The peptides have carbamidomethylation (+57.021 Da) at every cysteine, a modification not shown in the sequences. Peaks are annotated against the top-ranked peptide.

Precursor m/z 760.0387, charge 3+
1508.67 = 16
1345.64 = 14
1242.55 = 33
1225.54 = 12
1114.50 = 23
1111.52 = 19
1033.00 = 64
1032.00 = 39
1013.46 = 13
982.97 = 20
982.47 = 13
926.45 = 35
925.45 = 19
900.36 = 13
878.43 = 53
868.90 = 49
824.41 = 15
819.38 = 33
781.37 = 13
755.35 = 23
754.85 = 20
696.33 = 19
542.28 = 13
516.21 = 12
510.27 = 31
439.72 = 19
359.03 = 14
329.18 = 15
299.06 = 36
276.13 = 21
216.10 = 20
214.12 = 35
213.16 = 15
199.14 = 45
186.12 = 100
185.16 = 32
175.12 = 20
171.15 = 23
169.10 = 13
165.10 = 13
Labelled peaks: {"175.12": "y1", "510.27": "y4", "696.33": "y6", "824.41": "y7", "1345.64": "y11", "1508.67": "y12", "754.85": "y12 2+", "819.38": "y13 2+", "868.90": "y14 2+", "925.45": "y15 2+", "982.47": "y16 2+", "1033.00": "y17 2+", "214.12": "b2", "542.28": "b5", "186.12": "a2", "185.16": "int LV-CO", "213.16": "int LV", "216.10": "int TN", "329.18": "int TNL", "755.35": "y12 2+ 13C", "982.97": "y16 2+ 13C"}
Match: NVTNLVEYDYDKKADAYTR
How sure: 99%
Chemical formula: C100H152N26O35; Theoretical neutral mass: 2277.0913 Da; Error: +1.3 ppm; Matched intensity: 57%; Bond coverage: 11 of 18; From protein: Lipoprotein (BATR1942_00815, A0ABM5LTM9); Residues the ladder does not order: N1-V2, D9-K12, A14-D15, A16-T18

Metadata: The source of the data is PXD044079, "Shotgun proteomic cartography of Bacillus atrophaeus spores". Sample from Bacillus atrophaeus ATCC 9372. Sample conditions: strain: ATCC 9372; material: spores; extract: SDS-PAGE single band, trypsin digest. The protein sample was treated with trypsin for digestion. The data come from Q Exactive HF.